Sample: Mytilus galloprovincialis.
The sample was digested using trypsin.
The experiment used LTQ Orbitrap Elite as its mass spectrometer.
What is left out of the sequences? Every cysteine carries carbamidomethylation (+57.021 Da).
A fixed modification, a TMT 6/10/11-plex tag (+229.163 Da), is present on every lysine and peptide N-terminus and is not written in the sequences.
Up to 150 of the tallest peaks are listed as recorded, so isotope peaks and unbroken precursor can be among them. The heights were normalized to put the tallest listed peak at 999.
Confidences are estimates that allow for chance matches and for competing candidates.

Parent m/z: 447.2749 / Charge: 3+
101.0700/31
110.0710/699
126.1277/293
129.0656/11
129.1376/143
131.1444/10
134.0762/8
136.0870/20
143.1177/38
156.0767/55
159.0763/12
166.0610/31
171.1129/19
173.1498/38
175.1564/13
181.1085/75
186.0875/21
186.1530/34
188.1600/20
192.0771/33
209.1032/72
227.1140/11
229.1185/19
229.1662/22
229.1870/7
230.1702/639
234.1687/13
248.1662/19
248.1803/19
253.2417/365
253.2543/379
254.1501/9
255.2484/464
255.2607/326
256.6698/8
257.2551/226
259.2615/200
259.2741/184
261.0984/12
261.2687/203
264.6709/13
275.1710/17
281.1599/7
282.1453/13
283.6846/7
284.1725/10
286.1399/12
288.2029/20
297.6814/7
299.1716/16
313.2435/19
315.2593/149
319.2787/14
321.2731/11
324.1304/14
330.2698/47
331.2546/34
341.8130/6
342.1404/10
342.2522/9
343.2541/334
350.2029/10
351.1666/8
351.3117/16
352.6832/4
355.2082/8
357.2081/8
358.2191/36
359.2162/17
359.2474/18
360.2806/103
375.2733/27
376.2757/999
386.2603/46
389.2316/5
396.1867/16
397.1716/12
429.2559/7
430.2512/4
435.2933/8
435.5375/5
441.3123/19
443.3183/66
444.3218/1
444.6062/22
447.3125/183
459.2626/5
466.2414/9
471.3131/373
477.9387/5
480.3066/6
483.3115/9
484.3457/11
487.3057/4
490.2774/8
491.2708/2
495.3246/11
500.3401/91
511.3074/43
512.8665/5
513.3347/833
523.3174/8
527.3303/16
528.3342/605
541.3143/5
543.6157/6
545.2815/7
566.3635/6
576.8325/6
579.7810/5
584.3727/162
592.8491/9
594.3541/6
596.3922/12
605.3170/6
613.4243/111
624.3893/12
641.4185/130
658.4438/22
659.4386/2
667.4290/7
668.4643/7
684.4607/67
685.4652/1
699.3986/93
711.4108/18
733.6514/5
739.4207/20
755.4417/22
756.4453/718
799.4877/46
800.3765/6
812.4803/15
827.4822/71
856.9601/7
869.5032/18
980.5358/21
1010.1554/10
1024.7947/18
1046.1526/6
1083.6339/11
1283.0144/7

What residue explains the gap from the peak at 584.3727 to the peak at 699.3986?
The gap amounts to 115.0259; the matching residue is aspartate (D) at residue mass 115.0269.

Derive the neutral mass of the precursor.
1338.803 Da, where the mass equals 3 times (m/z − 1.00728).

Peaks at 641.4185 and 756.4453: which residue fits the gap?
The gap is 115.0268, which matches aspartate (D), residue mass 115.0269.

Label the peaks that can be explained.
101.0700 imm(Q) | 110.0710 imm(H) | 126.1277 tag reporter | 129.1376 tag reporter | 131.1444 tag reporter | 143.1177 internal GL-CO | 171.1129 internal GL | 181.1085 internal AH-CO | 186.0875 internal QG | 209.1032 internal AH | 229.1185 internal LD | 230.1702 tag ion | 284.1725 y3-NH3++ | 286.1399 internal GLD | 299.1716 internal QGL | 315.2593 a1+ | 324.1304 internal DAH | 343.2541 b1+ | 350.2029 y4++ | 359.2474 y1-NH3+ | 376.2757 y1+ | 443.3183 a2+ | 444.3218 a2+ iso1 | 471.3131 b2+ | 490.2774 y7-H2O++ | 495.3246 y2-H2O+ | 500.3401 a3+ | 511.3074 b3-NH3+ | 513.3347 y2+ | 528.3342 b3+ | 566.3635 y3-H2O+ | 584.3727 y3+ | 613.4243 a4+ | 624.3893 b4-NH3+ | 641.4185 b4+ | 699.3986 y4+ | 739.4207 b5-NH3+ | 756.4453 b5+ | 799.4877 a6+ | 812.4803 y5+ | 827.4822 b6+ | 869.5032 y6+ | 980.5358 y7-NH3+

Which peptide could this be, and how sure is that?
LQGLDAHK (prob. 99%)

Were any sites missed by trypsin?
Missed sites: 0.